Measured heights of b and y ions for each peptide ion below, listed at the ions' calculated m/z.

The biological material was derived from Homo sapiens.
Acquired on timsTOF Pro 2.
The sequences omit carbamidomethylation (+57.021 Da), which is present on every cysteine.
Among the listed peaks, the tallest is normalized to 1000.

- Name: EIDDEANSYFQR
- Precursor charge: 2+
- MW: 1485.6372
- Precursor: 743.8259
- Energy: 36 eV
1244.518;386[y10] 1184.474;131[b10] 1129.491;537[y9]
1014.464;97[y8] 885.421;342[y7] 874.342;248[b8]
814.384;645[y6] 787.310;487[b7] 700.341;279[y5]
673.268;339[b6] 613.309;433[y4] 602.230;1000[b5]
473.188;339[b4] 450.246;393[y3] 303.178;211[y2]
243.134;487[b2]

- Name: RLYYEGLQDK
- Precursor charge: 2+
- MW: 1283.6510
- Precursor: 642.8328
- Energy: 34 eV
1138.553;809[b9] 1023.526;640[b8] 895.467;559[b7]
782.383;912[b6] 725.362;824[b5] 689.346;574[y6]
560.304;529[y5] 390.198;1000[y3] 262.140;640[y2]

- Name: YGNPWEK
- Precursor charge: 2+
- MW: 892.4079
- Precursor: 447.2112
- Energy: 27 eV
747.310;206[b6] 730.352;1000[y6] 673.330;338[y5]
618.267;275[b5] 559.287;688[y4] 462.235;260[y3]
335.135;147[b3] 276.155;155[y2] 221.092;402[b2]

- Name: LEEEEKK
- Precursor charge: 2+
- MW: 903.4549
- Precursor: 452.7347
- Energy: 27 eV
791.378;1000[y6] 662.336;780[y5] 533.293;136[y4]
501.219;95[b4] 404.250;228[y3] 372.177;52[b3]
243.134;93[b2]